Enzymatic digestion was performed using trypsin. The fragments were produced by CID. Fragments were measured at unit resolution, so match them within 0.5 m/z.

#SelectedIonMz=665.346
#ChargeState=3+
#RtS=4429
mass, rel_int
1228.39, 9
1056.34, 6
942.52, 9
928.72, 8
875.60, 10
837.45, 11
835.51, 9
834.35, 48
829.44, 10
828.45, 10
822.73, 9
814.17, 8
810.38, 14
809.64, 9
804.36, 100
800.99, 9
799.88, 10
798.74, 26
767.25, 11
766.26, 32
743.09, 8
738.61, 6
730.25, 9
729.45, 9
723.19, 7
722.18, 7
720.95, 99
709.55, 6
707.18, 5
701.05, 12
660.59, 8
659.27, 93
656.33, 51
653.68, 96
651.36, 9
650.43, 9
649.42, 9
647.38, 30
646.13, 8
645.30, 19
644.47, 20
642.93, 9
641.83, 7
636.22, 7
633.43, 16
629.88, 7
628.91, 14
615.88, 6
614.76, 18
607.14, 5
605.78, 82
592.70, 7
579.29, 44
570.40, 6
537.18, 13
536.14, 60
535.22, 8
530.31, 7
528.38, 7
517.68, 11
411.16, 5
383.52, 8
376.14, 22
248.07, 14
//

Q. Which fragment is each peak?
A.
mz,ion
376.14,y1
536.14,y2
766.26,y4
383.52,y4^2
837.45,y5
647.38,y9^2
814.17,b5
942.52,b6
1056.34,b7
579.29,b8^2
1228.39,b9
614.76,b9^2
809.64,b12^2
517.68,y7-18^2
570.40,b8-18^2
605.78,b9-18^2
656.33,b10-18^2
720.95,b11-18^2
659.27,parent-18^3
537.18,y2 iso1
767.25,y4 iso1

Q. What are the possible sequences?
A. [TMT6plex]-NEIDLQNTATEC[Carbamidomethyl]K[TMT6plex]
Reliability: 99%

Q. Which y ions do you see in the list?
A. y1, y2, y4, y5 and y9.

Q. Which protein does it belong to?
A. Contactin-associated protein like 5-1 (Cntnap5a, Q0V8T9, Mus musculus), residues 1287 to 1299.

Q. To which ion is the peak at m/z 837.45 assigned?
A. The peak at m/z 837.45 comes from y5, that is, the last 5 residues (ATECK), charge 1+.

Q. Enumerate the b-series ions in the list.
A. b5, b6, b7, b8, b9 and b12.